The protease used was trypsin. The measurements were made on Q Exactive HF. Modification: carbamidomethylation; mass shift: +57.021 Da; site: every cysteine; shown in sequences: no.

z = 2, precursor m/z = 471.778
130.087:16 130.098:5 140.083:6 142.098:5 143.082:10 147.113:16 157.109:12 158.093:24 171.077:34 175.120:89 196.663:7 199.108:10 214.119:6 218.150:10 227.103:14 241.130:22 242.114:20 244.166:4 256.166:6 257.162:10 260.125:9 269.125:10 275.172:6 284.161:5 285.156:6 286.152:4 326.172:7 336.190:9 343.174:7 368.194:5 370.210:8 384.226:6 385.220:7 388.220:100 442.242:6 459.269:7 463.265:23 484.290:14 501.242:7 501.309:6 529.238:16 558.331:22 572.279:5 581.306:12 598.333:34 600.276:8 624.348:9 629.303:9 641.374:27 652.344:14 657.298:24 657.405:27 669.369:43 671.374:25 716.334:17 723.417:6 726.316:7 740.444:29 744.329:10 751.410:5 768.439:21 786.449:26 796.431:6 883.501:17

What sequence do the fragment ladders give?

Precursor m/z = 471.778, charge = 2+, neutral mass = 941.541 Da.

y series, read from the C-terminus, beginning at water plus a proton (19.018):
y1 175.120: +156.102 = R
y ion 459.269: +284.149 = a gap that fits Q + R (order open)
y ion 657.405: +198.136 = tentatively V + V
y ion 786.449: +129.044 = E
Remaining mass between the last y ion and MH+: 156.10 = R

From a start of one proton (1.007), the b ions read from the N-terminal end:
b2 286.152: +285.145 = a gap that fits E + R, or V + W (order open)
b3 385.220: +99.068 = V
b4 484.290: +99.070 = V
b5 598.333: +114.043 = N
b6 669.369: +71.036 = A
b7 768.439: +99.070 = V
From the last b ion to the whole peptide (MH+ - H2O): 156.10 = R

Matched to REVVNAVR, 941.541 Da calc.

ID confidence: near certain, 99%
Fragment ions:
- y1-18, 157.11
- y1-17, 158.09
- y1, 175.12
- int VN, 214.12
- y2-17, 257.16
- b2-17, 269.13
- int VNA, 285.16
- b2, 286.15
- b3-17, 368.19
- int VVNA, 384.23
- b3, 385.22
- y4-17, 442.24
- y4, 459.27
- prec-17^2, 463.27
- b4, 484.29
- b5-17, 581.31
- b5, 598.33
- a6, 641.37
- b6-17, 652.34
- y6, 657.41
- b6, 669.37
- a7, 740.44
- b7-17, 751.41
- b7, 768.44
- y7, 786.45